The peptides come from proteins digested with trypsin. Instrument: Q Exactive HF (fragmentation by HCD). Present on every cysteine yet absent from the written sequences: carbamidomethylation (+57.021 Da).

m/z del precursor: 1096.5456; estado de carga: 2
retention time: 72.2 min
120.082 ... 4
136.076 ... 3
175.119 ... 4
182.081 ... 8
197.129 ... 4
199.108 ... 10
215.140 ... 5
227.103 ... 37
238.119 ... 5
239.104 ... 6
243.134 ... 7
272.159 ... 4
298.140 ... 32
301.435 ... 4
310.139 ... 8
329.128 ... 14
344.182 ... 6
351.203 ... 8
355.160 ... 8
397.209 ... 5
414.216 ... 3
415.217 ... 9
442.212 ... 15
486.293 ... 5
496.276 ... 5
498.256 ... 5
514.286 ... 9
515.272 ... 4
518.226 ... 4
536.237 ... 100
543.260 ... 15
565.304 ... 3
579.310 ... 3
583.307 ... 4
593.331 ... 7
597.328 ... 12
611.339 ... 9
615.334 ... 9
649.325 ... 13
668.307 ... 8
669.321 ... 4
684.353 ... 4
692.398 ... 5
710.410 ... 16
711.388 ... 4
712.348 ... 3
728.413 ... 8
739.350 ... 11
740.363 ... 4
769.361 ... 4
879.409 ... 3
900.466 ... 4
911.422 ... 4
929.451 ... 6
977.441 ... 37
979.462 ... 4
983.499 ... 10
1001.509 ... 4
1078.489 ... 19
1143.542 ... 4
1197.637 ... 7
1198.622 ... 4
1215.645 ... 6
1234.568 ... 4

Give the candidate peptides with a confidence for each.
LETAVTIGDTITPACLPEAGY [99%]

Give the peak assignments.
* 182.081 = y1 +Y
* 239.104 = y2 +G
* 310.139 = y3 +A
* 536.237 = y5 +PE
* 649.325 = y6 +L
* 977.441 = y9 +PAC
* 1078.489 = y10 +T
* 243.134 = b2 +LE
* 344.182 = b3 +T
* 415.217 = b4 +A
* 514.286 = b5 +V
* 615.334 = b6 +T
* 728.413 = b7 +I
* 900.466 = b9 +GD
* 1001.509 = b10 +T
* 1215.645 = b12 +IT
* 518.226 = y5-H2O
* 397.209 = b4-H2O
* 496.276 = b5-H2O
* 597.328 = b6-H2O
* 710.410 = b7-H2O
* 983.499 = b10-H2O
* 1197.637 = b12-H2O
* 215.140 = a2
* 486.293 = a5
* 199.108 = internal TP
* 227.103 = internal PE
* 272.159 = internal TAV
* 298.140 = internal PEA
* 329.128 = internal PAC
* 355.160 = internal PEAG
* 442.212 = internal PACL
* 668.307 = internal PACLPE
* 136.076 = imm. Y

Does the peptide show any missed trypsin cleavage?
No.

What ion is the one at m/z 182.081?
m/z 182.081 is y1: the last residue (Y), charge 1+.